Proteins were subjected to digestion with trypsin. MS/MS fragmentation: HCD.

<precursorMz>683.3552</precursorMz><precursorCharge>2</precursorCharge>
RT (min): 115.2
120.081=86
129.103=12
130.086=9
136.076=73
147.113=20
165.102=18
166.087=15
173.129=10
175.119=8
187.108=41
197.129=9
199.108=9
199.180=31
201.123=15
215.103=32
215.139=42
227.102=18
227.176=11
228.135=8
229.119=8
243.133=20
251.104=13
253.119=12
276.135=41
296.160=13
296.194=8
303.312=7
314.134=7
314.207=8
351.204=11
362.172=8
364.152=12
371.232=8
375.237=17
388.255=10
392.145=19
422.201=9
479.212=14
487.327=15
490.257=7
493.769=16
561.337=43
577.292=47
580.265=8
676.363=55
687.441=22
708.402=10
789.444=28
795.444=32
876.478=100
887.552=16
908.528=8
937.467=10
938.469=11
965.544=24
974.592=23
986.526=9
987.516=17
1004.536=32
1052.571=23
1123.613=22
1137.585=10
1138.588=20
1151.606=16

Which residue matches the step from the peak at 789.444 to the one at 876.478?
gap=87.034; residue=serine (S); residue mass=87.032

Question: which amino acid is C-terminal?
Arginine [R].

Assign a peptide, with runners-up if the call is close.
DVFQSLVSDSIR (prob. 0.99)

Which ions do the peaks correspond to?
| m/z | ion |
|---|---|
| 175.119 | y_1 |
| 375.237 | y_3 |
| 490.257 | y_4 |
| 577.292 | y_5 |
| 676.363 | y_6 |
| 789.444 | y_7 |
| 876.478 | y_8 |
| 1004.536 | y_9 |
| 1151.606 | y_10 |
| 215.103 | b_2 |
| 362.172 | b_3 |
| 986.526 | y_9-18 |
| 987.516 | y_9-17 |
| 493.769 | y_9-18^2+ |
| 187.108 | a_2 |
| 120.081 | F immonium |

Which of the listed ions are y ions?
y1, y3, y4, y5, y6, y7, y8, y9 and y10.

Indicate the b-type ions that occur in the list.
b2 and b3.

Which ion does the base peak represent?
At m/z 876.478 the ion is y_8, which denotes the last 8 residues (SLVSDSIR), charge 1+.

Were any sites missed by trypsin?
None present.